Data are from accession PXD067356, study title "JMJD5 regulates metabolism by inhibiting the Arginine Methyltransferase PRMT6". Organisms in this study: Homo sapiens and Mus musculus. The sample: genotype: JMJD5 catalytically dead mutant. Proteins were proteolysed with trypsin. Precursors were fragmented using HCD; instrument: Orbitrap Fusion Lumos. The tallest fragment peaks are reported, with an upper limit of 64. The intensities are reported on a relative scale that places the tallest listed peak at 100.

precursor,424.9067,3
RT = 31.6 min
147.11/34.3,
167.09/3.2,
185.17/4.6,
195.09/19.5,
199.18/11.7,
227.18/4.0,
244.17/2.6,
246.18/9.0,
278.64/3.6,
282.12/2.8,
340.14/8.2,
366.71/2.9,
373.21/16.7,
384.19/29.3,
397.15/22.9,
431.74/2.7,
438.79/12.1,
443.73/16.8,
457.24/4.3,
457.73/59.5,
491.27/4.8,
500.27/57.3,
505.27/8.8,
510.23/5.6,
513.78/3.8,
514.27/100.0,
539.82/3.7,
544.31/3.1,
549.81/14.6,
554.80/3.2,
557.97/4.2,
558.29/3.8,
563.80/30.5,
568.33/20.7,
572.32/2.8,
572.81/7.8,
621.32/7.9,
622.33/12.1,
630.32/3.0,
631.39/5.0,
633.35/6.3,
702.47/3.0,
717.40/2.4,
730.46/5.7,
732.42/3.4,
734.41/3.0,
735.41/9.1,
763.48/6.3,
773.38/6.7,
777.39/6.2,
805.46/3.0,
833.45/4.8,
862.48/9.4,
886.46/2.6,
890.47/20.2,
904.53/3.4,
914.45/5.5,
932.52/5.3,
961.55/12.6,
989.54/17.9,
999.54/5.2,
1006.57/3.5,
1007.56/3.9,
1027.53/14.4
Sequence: HGSDITRFLVK
Match probability: 99%
Modified residues: none
Formula: C57H93N17O16
Theoretical neutral mass: 1271.6986 Da
Precursor error: -0.3 ppm
Explained intensity: 54%
Bond coverage: 9 of 10
Neutral mass: 1271.698 Da
Order not fixed by the main ion series: T6-R7
Peak assignments: 147.11 [y1+]; 167.09 [a2+]; 195.09 [b2+]; 246.18 [y2+]; 282.12 [b3+]; 384.19 [b7++]; 397.15 [b4+]; 438.79 [y7++]; 457.73 [b8++]; 505.27 [b9-H2O++]; 510.23 [b5+]; 514.27 [b9++]; 539.82 [y9++]; 554.80 [b10-H2O++]; 563.80 [b10++]; 568.33 [y10++]; 763.48 [y6+]; 886.46 [a8+]; 914.45 [b8+]; 999.54 [a9+]; 1027.53 [b9+]